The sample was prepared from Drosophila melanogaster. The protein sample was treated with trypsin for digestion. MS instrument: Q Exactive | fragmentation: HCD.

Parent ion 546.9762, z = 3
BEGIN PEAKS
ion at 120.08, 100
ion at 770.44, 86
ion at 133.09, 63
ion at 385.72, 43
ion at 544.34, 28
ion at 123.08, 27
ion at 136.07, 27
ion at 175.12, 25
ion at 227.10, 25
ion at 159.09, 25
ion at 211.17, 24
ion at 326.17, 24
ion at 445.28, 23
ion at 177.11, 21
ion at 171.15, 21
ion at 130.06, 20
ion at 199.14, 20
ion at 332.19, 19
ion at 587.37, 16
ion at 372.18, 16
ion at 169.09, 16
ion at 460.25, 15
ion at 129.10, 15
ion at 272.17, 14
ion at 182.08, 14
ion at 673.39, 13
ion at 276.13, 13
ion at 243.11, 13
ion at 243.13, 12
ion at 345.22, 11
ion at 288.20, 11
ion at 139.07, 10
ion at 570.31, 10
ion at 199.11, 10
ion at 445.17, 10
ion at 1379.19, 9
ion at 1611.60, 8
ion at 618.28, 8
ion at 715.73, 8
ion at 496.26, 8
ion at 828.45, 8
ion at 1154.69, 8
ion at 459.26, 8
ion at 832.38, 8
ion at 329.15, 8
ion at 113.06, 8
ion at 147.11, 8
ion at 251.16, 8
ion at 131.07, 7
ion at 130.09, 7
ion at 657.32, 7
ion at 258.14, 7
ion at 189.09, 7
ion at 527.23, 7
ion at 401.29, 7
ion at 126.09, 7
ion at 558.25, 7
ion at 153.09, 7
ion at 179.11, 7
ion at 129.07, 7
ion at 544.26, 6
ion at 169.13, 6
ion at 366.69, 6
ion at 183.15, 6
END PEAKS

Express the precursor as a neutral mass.
The expression (m/z − 1.00728) × 3 evaluates to 1637.907 Da.

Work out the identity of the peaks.
y1-H2O = 129.10; y1-NH3 = 130.09; y1 = 147.11; imm W = 159.09; a2 = 171.15; b2 = 199.14; y2-NH3 = 258.14; PEV internal = 326.17; y3 = 332.19; IEE internal = 372.18; y7 2+ = 385.72; EEW internal = 445.17; y4 = 445.28; y5 = 544.34; IEEW internal = 558.25; b5 = 570.31; y6 = 673.39; y7 = 770.44

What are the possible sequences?
VVIEEWLPEVLGQK
ID confidence: 0.99

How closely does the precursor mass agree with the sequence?
m/z calculated: 546.9749. Resulting error: +2.4 ppm.

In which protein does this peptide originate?
GH11385p (Irc, Q9VEP8), residues 418 to 431.

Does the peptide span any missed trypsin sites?
There are none.

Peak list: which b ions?
b2 and b5.